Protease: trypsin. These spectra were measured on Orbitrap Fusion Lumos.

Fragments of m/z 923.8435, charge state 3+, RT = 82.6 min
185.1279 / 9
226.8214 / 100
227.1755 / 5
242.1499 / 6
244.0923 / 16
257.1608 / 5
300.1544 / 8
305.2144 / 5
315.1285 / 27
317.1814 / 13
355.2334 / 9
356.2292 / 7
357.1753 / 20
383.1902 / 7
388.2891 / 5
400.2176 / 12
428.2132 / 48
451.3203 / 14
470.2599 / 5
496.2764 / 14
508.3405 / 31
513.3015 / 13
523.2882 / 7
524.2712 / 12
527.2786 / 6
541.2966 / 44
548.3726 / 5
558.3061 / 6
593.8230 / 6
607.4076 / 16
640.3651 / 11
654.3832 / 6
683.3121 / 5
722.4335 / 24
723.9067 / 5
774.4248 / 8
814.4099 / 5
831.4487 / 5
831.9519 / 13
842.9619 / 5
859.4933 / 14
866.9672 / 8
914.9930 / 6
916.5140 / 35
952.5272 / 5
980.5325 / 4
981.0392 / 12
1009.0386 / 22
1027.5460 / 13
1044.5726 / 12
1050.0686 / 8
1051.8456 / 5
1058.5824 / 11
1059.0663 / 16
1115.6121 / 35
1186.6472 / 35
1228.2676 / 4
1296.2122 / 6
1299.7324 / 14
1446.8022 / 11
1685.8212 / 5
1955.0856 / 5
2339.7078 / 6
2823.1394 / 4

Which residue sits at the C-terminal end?
K = lysine.

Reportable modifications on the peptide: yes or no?
Yes, it has a TMTpro tag on K25.

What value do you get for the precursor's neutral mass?
2768.509 Da. Working: subtract the proton mass 1.00728 from the m/z, then multiply by 3.

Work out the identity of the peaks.
451.3203 = y1 +K[+304.2071]; 508.3405 = y2 +G; 607.4076 = y3 +V; 722.4335 = y4 +D; 859.4933 = y5 +H; 916.5140 = y6 +G; 1044.5726 = y7 +Q; 1115.6121 = y8 +A; 558.3061 = y8^2; 1186.6472 = y9 +A; 593.8230 = y9^2; 1299.7324 = y10 +I; 1446.8022 = y11 +F; 723.9067 = y11^2; 774.4248 = y12^2 +T; 831.4487 = y13^2 +N; 866.9672 = y14^2 +A; 980.5325 = y17^2 +GGI; 1009.0386 = y18^2 +G; 1058.5824 = y19^2 +V; 185.1279 = b2 +IA; 300.1544 = b3 +D; 428.2132 = b4 +Q; 541.2966 = b5 +L; 654.3832 = b6 +I; 1027.5460 = y7-NH3; 914.9930 = y15-NH3^2; 1050.0686 = y19-NH3^2; 523.2882 = b5-H2O; 524.2712 = b5-NH3; 400.2176 = a4; 513.3015 = a5; 227.1755 = LI internal; 242.1499 = QL internal; 244.0923 = DQ internal; 315.1285 = ADQ internal; 355.2334 = QLI internal; 357.1753 = DQL internal; 470.2599 = DQLI internal; 305.2144 = whole tag

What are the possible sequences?
- IADQLIVGGGIANTFIAAQGHDVGK[+304.2071] (confident, 99%)

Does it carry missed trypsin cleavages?
No.